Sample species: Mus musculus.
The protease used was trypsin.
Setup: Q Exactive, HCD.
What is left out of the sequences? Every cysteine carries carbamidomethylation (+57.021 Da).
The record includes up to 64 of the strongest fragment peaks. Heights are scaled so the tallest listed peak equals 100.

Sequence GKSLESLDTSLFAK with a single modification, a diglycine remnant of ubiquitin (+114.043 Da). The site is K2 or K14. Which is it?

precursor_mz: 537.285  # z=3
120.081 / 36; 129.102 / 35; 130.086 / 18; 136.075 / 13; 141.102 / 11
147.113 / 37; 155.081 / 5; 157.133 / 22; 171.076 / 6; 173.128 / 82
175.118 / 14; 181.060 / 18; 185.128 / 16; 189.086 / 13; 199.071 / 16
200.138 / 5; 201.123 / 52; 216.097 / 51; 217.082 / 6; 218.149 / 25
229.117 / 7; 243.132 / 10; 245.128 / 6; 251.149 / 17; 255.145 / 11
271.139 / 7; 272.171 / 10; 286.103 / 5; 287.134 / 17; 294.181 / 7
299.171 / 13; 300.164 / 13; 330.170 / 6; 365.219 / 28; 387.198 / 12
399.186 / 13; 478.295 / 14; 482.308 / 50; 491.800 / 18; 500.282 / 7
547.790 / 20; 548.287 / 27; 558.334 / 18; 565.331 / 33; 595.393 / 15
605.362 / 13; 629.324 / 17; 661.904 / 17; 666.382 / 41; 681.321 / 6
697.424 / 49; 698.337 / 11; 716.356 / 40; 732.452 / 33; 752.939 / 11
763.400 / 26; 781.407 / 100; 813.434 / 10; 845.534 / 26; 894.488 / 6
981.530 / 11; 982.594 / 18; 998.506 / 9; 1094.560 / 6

So it is K2: GK[+114.0429]SLESLDTSLFAK. What is seen for y6 at 666.382, b6 at 716.356 and y7 at 781.407 fits K2 and does not fit K14.

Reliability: 0.99
Peak labels: 120.08 -> F immonium, 129.10 -> y1-H2O, 130.09 -> y1-NH3, 147.11 -> y1, 171.08 -> internal TS-H2O, 189.09 -> internal TS, 199.07 -> internal ES-H2O, 200.14 -> y2-H2O, 201.12 -> y2-NH3, 217.08 -> internal ES, 218.15 -> y2, 229.12 -> internal LD, 243.13 -> internal LE, 272.17 -> a2, 300.16 -> b2, 365.22 -> y3, 387.20 -> b3, 500.28 -> b4, 565.33 -> y5, 629.32 -> b5, 666.38 -> y6, 716.36 -> b6, 763.40 -> y7-H2O, 781.41 -> y7, 894.49 -> y8, 981.53 -> y9
Likely interfering peptide: SQALNIHLHLPLPR, 3+, precursor 536.98. Ions: 175.12 -> y1, 216.10 -> b2, 287.13 -> b3, 482.31 -> y4, 595.39 -> y5, 732.45 -> y6, 845.53 -> y7, 982.59 -> y8